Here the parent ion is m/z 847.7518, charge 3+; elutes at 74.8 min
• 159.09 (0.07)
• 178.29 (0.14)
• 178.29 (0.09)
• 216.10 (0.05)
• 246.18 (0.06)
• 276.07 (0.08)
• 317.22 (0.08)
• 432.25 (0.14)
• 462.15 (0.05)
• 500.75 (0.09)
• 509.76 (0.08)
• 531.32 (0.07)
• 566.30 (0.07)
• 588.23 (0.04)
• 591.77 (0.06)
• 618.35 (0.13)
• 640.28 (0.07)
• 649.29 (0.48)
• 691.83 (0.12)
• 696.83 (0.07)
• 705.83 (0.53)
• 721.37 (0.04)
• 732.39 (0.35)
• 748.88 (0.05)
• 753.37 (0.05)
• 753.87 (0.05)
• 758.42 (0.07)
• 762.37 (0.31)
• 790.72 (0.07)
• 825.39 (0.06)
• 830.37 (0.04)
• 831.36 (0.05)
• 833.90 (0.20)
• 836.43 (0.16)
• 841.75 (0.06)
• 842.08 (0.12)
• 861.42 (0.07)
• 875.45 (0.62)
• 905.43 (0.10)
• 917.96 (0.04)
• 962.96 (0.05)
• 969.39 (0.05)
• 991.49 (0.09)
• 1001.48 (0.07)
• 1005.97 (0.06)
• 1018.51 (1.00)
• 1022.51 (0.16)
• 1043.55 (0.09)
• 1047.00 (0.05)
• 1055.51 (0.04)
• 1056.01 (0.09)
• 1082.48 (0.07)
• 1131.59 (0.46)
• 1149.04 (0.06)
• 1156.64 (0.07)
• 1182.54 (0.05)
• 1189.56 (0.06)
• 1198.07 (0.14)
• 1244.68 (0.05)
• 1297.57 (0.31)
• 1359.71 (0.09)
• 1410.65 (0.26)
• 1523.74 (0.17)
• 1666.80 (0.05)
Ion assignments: 246.18: y_2 | 317.22: y_3 | 432.25: y_4 | 531.32: y_5 | 618.35: y_6 | 732.39: y_7 | 875.45: y_8 | 1018.51: y_9 | 509.76: y_9²⁺ | 1131.59: y_10 | 566.30: y_10²⁺ | 1244.68: y_11 | 1359.71: y_12 | 216.10: b_2 | 836.43: b_7 | 1022.51: b_8 | 1182.54: b_9 | 591.77: b_9²⁺ | 1297.57: b_10 | 649.29: b_10²⁺ | 1410.65: b_11 | 705.83: b_11²⁺ | 1523.74: b_12 | 762.37: b_12²⁺ | 1666.80: b_13 | 833.90: b_13²⁺ | 905.43: b_14²⁺ | 1005.97: b_16²⁺ | 1055.51: b_17²⁺ | 1198.07: b_20²⁺ | 1001.48: y_9-NH3 | 500.75: y_9-H2O²⁺ | 640.28: b_10-H2O²⁺ | 696.83: b_11-H2O²⁺ | 753.37: b_12-H2O²⁺ | 753.87: b_12-NH3²⁺ | 825.39: b_13-NH3²⁺ | 1047.00: b_17-NH3²⁺ | 1189.56: b_20-NH3²⁺ | 841.75: p-H2O³⁺ | 842.08: p-NH3³⁺ | 276.07: internal C[Carbamidomethyl]D | 462.15: internal WC[Carbamidomethyl]D | 159.09: imm(W) | 1056.01: b_17²⁺ 13C
Assignment: NTLLHEQWC[Carbamidomethyl]DLLE[Methyl]E[Methyl]NSVDAVK 90%
Monoisotopic mass: 2540.2217 Da; Error: +4.7 ppm; Share of listed intensity explained: 85%; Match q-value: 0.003; Organism: Escherichia coli; Residues whose order the peaks leave open: N1-T2, L3-Q7

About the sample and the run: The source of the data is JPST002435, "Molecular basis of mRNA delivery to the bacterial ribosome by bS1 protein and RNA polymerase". The biological material was derived from Escherichia coli. Recorded for this sample: fraction: peptide SEC fraction 8. enzyme=trypsin. The measurements used Orbitrap Fusion Lumos as the mass spectrometer and HCD for fragmentation.